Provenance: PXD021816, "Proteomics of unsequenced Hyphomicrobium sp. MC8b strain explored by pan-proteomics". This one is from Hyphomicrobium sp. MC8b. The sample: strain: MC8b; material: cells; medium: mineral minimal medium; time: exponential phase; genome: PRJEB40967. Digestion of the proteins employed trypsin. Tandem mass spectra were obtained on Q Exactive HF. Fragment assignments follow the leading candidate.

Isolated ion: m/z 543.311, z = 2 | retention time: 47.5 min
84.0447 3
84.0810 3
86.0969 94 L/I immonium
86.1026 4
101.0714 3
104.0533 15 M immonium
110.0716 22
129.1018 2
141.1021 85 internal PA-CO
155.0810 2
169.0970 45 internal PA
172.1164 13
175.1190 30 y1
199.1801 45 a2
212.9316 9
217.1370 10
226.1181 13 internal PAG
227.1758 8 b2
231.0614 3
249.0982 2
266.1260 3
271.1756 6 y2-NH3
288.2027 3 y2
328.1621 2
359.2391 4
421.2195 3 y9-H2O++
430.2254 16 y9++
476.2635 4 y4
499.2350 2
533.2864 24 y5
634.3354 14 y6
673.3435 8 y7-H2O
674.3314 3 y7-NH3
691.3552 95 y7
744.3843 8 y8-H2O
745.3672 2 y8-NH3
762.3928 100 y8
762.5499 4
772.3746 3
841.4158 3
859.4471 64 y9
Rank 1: LIPAGTGGMLR, very high, 99%
Modifications: none
Monoisotopic mass: 1084.6063 Da
Matched intensity: 88%
Bond coverage: 8 of 10